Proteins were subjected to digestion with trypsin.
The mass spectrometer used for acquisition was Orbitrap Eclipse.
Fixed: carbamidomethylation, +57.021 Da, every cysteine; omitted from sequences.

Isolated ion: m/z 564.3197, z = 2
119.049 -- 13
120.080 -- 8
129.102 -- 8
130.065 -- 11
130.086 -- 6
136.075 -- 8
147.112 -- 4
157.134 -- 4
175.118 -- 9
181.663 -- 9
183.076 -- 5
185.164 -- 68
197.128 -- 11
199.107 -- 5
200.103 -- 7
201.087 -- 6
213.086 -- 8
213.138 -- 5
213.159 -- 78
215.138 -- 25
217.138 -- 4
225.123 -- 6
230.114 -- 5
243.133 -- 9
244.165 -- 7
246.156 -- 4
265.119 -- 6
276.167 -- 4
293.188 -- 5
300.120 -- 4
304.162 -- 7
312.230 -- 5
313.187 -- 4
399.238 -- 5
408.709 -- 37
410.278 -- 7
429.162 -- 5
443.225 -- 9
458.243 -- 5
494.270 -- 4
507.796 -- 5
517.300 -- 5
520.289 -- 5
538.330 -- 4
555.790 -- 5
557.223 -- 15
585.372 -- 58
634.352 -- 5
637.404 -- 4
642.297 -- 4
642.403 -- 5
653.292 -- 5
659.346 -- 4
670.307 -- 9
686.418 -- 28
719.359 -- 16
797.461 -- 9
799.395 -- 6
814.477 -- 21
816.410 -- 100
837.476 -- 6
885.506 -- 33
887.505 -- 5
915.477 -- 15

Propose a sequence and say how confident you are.
VLVPSDEQIK (0.99)

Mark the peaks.
y1-H2O 129.102 | y1-NH3 130.086 | y1 147.112 | a2 185.164 | VP internal 197.128 | b2 213.159 | PSD internal 300.120 | b3 312.230 | y7^2+ 408.709 | PSDE internal 429.162 | y8^2+ 458.243 | y4 517.300 | PSDEQ internal 557.223 | PSDEQI internal 670.307 | y6 719.359 | y7-NH3 799.395 | y7 816.410 | y8 915.477

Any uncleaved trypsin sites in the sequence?
No.

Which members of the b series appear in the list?
b2 and b3.

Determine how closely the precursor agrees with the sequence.
m/z (calc) = 564.3190; error = +1.3 ppm.